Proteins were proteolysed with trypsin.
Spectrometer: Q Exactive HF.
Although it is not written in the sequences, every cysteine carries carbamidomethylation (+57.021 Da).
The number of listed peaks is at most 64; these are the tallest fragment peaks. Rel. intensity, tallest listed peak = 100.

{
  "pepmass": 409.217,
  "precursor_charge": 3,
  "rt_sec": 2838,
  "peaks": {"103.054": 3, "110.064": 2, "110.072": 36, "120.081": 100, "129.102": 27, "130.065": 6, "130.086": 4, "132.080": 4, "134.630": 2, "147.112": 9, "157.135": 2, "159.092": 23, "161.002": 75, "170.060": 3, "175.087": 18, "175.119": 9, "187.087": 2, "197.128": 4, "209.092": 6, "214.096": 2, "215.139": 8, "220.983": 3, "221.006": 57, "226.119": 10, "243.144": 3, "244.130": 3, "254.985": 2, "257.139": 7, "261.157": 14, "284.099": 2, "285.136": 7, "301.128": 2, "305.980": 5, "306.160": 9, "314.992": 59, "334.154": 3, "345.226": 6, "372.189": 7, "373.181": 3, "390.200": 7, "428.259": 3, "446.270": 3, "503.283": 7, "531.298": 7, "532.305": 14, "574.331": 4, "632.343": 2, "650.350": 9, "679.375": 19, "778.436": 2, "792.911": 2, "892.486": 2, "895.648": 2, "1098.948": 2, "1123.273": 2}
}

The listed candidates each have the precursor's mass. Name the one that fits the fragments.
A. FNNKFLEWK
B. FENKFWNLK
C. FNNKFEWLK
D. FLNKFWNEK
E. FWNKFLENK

E
b and y ions that find a matching peak: 1 for A, 1 for B, 2 for C, 3 for D and 8 for E.

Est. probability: 0.99
Labelled peaks: 147.112 [y1]; 261.157 [y2]; 390.200 [y3]; 503.283 [y4]; 650.350 [y5]; 778.436 [y6]; 892.486 [y7]; 334.154 [b2]; 129.102 [y1-H2O]; 130.086 [y1-NH3]; 243.144 [y2-H2O]; 244.130 [y2-NH3]; 372.189 [y3-H2O]; 187.087 [y3-NH3++]; 632.343 [y5-H2O]; 306.160 [a2]; 120.081 [F immonium]; 159.092 [W immonium]